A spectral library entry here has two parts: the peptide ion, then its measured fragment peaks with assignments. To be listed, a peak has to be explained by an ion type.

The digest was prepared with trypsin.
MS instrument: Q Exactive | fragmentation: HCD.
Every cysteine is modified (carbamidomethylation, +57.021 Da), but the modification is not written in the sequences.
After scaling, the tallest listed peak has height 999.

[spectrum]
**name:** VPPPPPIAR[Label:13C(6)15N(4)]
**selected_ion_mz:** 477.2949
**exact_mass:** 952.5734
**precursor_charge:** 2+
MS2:
167.118 (82) (y1-H2O)
169.134 (519) (a2)
185.128 (135) (y1)
195.113 (146) (int. PP)
197.129 (321) (b2)
233.655 (19) (y4++)
282.181 (197) (y5++)
330.707 (328) (y6++)
379.234 (380) (y7++)
427.760 (272) (y8++)
466.304 (102) (y4)
563.356 (227) (y5)
573.338 (14) (int. PPPPIA)
660.407 (424) (y6)
757.460 (999) (y7)
854.514 (19) (y8)
Confidence: 99%